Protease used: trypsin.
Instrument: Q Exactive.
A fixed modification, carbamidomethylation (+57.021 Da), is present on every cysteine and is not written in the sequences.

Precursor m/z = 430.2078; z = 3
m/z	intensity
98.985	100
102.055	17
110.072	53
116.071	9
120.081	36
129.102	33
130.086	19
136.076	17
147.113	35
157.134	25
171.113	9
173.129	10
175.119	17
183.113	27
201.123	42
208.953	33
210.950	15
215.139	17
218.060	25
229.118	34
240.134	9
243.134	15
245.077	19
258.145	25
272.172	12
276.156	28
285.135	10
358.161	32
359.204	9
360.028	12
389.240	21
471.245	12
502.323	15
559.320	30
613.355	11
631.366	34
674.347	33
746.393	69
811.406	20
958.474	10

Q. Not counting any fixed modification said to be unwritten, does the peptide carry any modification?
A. Negative.

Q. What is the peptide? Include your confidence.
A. IGCFHDSLSPR
Confidence: very strong, 99%
Next best: nothing close

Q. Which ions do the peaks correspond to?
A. {"175.119": "y1", "272.172": "y2", "359.204": "y3", "559.320": "y5", "674.347": "y6", "811.406": "y7", "958.474": "y8", "171.113": "b2", "110.072": "imm H", "120.081": "imm F"}